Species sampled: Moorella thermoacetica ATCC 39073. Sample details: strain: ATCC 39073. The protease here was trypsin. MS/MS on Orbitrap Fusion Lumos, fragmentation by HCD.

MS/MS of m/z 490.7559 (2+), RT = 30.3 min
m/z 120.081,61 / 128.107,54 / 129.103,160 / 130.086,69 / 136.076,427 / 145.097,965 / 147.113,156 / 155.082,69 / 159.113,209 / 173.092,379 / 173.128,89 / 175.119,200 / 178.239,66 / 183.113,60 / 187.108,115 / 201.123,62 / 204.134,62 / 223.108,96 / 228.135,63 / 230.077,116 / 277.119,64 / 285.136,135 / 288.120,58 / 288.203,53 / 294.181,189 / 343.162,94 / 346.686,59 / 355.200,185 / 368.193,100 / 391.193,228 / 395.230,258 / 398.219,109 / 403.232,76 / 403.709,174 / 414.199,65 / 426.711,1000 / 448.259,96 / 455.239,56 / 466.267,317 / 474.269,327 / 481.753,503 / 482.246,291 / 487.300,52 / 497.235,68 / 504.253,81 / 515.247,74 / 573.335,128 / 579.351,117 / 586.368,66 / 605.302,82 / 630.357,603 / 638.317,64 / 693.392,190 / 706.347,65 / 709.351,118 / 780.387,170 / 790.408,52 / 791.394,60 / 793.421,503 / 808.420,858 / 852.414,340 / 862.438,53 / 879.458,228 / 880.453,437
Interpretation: TADNIATFK, 99%
Modified residues: none
Theoretical neutral mass: 979.4975 Da
Precursor mass error: -0.2 ppm
Share of listed intensity explained: 46%
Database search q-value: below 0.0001
Precursor neutral mass: 979.497 Da
Residues whose order the peaks leave open: none
Peak assignments:
mz,ion
120.081,imm. F
129.103,y_1-H2O
130.086,y_1-NH3
145.097,a_2
147.113,y_1
155.082,b_2-H2O
173.092,b_2
228.135,int NI
230.077,int DN
288.120,b_3
294.181,y_2
343.162,int DNI
395.230,y_3
414.199,int ADNI
448.259,y_4-H2O
466.267,y_4
481.753,precursor-H2O(2+)
482.246,precursor-NH3(2+)
497.235,b_5-H2O
515.247,b_5
579.351,y_5
693.392,y_6
790.408,y_7-H2O
791.394,y_7-NH3
808.420,y_7
862.438,y_8-NH3
879.458,y_8
Another precursor seems to contribute: VSYGVAVER, 2+, precursor 490.26. Ions: y_1 175.119, b_2 187.108, y_3 403.232, y_4 474.269, y_5 573.335, y_6 630.357, y_7 793.421, y_8 880.453